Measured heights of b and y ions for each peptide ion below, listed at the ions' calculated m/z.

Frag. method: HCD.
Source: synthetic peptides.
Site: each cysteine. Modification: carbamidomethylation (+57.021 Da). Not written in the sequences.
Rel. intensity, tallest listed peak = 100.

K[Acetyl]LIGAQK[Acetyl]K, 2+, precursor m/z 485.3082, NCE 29
picco 147.1128: 5 = y1,
picco 284.1969: 47 = b2,
picco 317.2183: 15 = y2,
picco 343.7134: 2 = y6^2,
picco 397.2809: 14 = b3,
picco 412.2554: 2 = b7^2,
picco 445.2769: 5 = y3,
picco 454.3024: 1 = b4,
picco 516.3140: 8 = y4,
picco 525.3395: 1 = b5,
picco 573.3355: 65 = y5,
picco 653.3981: 2 = b6,
picco 686.4196: 100 = y6,
picco 799.5036: 17 = y7

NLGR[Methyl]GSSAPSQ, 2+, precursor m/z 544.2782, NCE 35
picco 147.0764: 47 = y1,
picco 228.1343: 3 = b2,
picco 234.1084: 33 = y2,
picco 331.1612: 54 = y3,
picco 402.1983: 3 = y4,
picco 455.2725: 3 = b4,
picco 599.3260: 3 = b6,
picco 686.3580: 16 = b7,
picco 757.3951: 100 = b8,
picco 860.4221: 10 = y9,
picco 941.4799: 16 = b10

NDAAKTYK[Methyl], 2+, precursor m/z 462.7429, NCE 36
picco 161.1284: 76 = y1,
picco 230.0771: 70 = b2,
picco 301.1143: 45 = b3,
picco 324.1918: 53 = y2,
picco 348.2080: 44 = y6^2,
picco 405.7214: 18 = y7^2,
picco 425.2395: 100 = y3,
picco 553.3344: 59 = y4,
picco 624.3715: 72 = y5,
picco 695.4086: 83 = y6,
picco 810.4356: 15 = y7